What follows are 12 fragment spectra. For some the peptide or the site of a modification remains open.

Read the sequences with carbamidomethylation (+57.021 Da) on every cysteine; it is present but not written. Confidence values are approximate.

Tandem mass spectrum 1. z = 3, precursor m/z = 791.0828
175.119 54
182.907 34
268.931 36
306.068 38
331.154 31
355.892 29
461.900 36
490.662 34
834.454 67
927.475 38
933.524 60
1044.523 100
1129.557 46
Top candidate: LGISFVGFEIDRSYLDEAIAR
Chance of being right: 0.60
Peak assignments: 175.12: y1, 927.48: y16++, 1044.52: y18++, 1129.56: y20++

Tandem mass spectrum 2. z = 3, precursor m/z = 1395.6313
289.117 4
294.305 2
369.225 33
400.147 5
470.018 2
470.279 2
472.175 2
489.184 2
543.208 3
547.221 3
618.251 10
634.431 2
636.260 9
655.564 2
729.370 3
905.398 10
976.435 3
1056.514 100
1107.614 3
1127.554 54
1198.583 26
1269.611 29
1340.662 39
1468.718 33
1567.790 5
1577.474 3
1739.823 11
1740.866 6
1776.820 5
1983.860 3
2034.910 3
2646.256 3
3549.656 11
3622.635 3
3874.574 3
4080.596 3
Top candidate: SNSEFAPDTNDSFKPTGAVADMYGDVQAAAAPTEQMTPPR
Chance of being right: 0.90
Bond coverage: 13 of 39 | Protein: Zinc-ribbon domain-containing protein (NVIE_022590, A0A060HSS6) | Order taken from the database: S1-S3, E4-A6, P7-Y23, G24-D25, P32-E34, Q35-M36, P38-R40
Peak assignments: 369.23: y3, 470.28: y4, 729.37: y6, 1056.51: y9, 1127.55: y10, 1198.58: y11, 1269.61: y12, 1340.66: y13, 1468.72: y14, 1567.79: y15, 1739.82: y17, 3549.66: y34, 289.12: b3, 636.26: b6, 1983.86: y38-NH3++, 400.15: b4-H2O, 547.22: b5-H2O, 618.25: b6-H2O, 543.21: internal-PDTND

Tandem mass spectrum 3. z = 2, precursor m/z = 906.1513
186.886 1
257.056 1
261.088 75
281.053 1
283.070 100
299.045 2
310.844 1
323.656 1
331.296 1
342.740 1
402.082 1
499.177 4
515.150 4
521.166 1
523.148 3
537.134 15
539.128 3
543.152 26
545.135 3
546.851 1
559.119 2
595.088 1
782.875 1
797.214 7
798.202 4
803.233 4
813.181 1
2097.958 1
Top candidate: unidentified

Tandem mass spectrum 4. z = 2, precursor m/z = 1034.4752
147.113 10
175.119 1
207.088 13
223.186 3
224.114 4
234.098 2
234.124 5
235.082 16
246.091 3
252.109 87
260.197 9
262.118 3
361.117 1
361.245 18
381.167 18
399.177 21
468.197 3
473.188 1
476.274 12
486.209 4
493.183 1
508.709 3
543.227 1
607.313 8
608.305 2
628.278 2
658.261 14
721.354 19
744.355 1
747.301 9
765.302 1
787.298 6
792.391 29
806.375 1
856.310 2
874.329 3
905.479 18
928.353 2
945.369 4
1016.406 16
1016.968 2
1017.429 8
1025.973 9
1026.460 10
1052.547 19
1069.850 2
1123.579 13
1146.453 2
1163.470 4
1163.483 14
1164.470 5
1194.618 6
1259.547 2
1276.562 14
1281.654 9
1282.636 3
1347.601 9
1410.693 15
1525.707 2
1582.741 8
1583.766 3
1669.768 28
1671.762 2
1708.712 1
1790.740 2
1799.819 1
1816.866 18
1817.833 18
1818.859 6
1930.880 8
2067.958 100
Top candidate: none found

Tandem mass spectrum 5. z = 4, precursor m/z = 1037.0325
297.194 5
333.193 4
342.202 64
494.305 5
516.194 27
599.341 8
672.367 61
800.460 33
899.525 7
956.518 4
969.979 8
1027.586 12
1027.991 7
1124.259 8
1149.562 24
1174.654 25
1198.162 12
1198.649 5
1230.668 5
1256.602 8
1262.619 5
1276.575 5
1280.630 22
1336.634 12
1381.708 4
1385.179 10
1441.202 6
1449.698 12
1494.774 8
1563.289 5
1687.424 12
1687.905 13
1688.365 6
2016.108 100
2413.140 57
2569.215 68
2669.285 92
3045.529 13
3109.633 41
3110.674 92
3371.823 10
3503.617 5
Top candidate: not identified

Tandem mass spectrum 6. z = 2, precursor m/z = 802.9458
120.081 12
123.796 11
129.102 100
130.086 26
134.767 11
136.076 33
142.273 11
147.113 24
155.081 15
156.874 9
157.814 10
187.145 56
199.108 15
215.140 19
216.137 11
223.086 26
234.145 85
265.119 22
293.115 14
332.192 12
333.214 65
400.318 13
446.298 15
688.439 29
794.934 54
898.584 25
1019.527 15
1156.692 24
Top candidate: no reliable match

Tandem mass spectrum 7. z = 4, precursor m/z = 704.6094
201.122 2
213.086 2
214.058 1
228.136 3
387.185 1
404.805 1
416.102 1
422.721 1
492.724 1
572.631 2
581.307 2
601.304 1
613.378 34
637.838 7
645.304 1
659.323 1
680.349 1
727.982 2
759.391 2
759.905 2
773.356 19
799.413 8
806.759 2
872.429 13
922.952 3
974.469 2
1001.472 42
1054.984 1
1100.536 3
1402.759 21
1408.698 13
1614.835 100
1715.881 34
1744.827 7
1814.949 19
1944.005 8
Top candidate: unidentified

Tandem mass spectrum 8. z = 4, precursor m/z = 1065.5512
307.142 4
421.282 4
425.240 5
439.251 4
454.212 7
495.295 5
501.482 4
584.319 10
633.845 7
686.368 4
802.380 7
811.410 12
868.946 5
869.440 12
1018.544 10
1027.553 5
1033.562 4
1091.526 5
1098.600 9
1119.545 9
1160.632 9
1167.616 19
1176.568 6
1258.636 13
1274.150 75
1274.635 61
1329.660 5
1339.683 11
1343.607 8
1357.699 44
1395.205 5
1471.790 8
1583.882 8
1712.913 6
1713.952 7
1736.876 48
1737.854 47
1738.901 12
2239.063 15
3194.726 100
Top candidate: VLETIKDDLACVIIEPVLGGAGCVPPAKGYLEGLQEFCK
Chance of being right: 0.90
Bond coverage: 12 of 38 | Protein: Glutamate-1-semialdehyde 2,1-aminomutase (hemL1, A0A060HG29) | Order taken from the database: V1-L9, P16-L18, G19-V24, P25-K28, G29-E36, C38-K39
Peak assignments: 307.14: y2, 454.21: y3, 1343.61: y11, 1736.88: y15, 868.95: y15++, 1119.55: y21++, 1274.15: y24++, 1395.21: y26++, 1027.55: b9, 1098.60: b10, 1258.64: b11, 1357.70: b12, 1583.88: b14, 1712.91: b15, 811.41: y14-H2O++, 1329.66: y25-H2O++, 425.24: b4-H2O, 1339.68: b12-H2O, 495.30: internal-PVLGGA

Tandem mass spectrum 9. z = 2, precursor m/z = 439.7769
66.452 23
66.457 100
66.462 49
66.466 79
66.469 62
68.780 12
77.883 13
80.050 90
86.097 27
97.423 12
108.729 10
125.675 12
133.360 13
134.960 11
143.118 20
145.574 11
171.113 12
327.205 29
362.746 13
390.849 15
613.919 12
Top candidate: no reliable match

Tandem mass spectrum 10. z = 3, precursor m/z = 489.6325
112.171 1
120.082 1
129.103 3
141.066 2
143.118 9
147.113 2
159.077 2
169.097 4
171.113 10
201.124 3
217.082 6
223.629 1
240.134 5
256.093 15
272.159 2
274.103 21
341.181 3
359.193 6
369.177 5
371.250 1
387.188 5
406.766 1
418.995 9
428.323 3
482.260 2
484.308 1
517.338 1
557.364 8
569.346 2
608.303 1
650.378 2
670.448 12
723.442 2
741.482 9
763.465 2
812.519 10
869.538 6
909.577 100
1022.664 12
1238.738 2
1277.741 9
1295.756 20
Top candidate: unidentified

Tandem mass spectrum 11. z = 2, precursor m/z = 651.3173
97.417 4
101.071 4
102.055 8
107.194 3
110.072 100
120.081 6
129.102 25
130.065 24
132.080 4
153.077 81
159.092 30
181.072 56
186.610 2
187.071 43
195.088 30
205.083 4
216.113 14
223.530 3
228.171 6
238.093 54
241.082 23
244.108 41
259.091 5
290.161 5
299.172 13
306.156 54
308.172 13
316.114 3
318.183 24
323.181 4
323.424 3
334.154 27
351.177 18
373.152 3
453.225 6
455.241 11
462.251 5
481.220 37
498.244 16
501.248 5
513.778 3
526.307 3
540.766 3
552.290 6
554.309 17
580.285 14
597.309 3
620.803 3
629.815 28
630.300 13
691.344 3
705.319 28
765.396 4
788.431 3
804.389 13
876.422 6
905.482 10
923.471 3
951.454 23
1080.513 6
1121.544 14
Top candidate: none found

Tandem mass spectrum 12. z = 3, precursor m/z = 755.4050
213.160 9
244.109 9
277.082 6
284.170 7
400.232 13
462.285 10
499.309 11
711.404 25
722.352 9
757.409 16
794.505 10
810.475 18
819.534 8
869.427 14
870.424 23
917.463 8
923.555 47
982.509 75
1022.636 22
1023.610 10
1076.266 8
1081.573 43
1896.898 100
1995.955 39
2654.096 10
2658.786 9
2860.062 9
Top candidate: unknown

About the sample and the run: The sample was prepared from Nitrososphaera viennensis EN76. The protein sample was treated with trypsin for digestion. The peptides were measured on Q Exactive Plus. The software merged each recognised isotope cluster into one peak at charge 1.